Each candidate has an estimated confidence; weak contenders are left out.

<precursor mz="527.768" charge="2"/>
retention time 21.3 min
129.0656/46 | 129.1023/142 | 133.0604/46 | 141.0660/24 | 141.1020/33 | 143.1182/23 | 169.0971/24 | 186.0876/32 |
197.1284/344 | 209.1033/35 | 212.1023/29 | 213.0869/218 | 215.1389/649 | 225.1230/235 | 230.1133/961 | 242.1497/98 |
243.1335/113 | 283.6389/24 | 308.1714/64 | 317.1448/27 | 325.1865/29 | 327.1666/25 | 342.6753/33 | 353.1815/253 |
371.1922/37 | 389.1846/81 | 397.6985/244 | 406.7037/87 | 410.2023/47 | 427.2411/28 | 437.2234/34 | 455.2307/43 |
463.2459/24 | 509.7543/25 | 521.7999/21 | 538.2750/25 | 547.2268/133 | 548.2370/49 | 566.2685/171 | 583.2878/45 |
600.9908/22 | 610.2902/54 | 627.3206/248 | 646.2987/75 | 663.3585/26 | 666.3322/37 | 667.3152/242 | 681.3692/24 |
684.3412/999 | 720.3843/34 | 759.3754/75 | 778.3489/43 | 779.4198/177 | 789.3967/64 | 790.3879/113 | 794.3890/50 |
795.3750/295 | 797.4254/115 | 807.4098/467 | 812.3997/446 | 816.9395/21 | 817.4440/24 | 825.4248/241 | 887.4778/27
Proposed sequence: ELQGPRGSPN, probability 99%
Elemental formula: C43H71N15O16 | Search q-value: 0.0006 | Protein: Nucleolin (NCL, P19338) | Taxon: Homo sapiens | Measured neutral mass: 1053.521 Da
Ions assigned: 133.06 (y1) | 230.11 (y2) | 317.14 (y3) | 627.32 (y6) | 684.34 (y7) | 342.68 (y7^2) | 812.40 (y8) | 406.70 (y8^2) | 463.25 (y9^2) | 243.13 (b2) | 371.19 (b3) | 681.37 (b6) | 825.42 (b8) | 212.10 (y2-H2O) | 213.09 (y2-NH3) | 610.29 (y6-NH3) | 666.33 (y7-H2O) | 667.32 (y7-NH3) | 794.39 (y8-H2O) | 795.38 (y8-NH3) | 397.70 (y8-H2O^2) | 225.12 (b2-H2O) | 353.18 (b3-H2O) | 410.20 (b4-H2O) | 663.36 (b6-H2O) | 720.38 (b7-H2O) | 807.41 (b8-H2O) | 215.14 (a2) | 797.43 (a8) | 186.09 (QG internal) | 242.15 (LQ internal)

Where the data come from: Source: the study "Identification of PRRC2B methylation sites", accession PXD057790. The sample under study is from Homo sapiens. Recorded for this sample: strain: HEK 293T; extract: chymotrypsin digest. The digest was prepared with chymotrypsin. Acquired on Q Exactive with HCD.